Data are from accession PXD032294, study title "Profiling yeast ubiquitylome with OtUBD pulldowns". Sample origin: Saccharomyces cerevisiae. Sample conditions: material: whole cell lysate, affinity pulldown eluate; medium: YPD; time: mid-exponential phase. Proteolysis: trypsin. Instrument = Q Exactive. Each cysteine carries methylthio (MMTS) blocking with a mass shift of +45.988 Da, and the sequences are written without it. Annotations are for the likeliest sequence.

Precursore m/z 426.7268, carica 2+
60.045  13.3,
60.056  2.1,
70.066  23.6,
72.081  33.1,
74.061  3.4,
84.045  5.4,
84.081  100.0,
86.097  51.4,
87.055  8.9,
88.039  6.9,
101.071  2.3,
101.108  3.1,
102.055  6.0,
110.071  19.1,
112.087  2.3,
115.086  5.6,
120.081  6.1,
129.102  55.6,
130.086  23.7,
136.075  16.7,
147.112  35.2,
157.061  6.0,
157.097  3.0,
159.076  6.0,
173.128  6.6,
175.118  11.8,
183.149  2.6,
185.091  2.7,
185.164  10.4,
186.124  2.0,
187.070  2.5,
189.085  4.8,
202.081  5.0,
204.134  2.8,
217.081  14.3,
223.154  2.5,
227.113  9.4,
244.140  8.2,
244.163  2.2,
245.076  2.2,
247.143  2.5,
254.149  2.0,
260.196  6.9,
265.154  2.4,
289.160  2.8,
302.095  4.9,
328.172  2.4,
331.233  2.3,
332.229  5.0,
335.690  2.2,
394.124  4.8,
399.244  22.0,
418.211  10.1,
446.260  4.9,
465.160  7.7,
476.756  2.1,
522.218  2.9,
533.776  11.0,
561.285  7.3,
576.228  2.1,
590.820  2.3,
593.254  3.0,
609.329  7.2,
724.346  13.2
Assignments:
  147.112 y1
  260.196 y2
  331.233 y3
  446.260 y4
  561.285 y5
  724.346 y6
  522.218 b4
  593.254 b5
  129.102 y1-H2O
  130.086 y1-NH3
  576.228 b5-NH3
  101.108 a1
  418.211 precursor-NH3^2+
  302.095 internal DDA
  394.124 internal YDD
  465.160 internal YDDA
  84.081 immonium K-NH3
  86.097 immonium L/I
  88.039 immonium D
  136.075 immonium Y
Rank 1: KYDDAIK
How sure: almost certain
Next best: -
Theoretical neutral mass: 851.4389 Da
Mass error: +0.2 ppm
Matched intensity: 55%
Bond coverage: 6 of 6
Measured neutral mass: 851.439 Da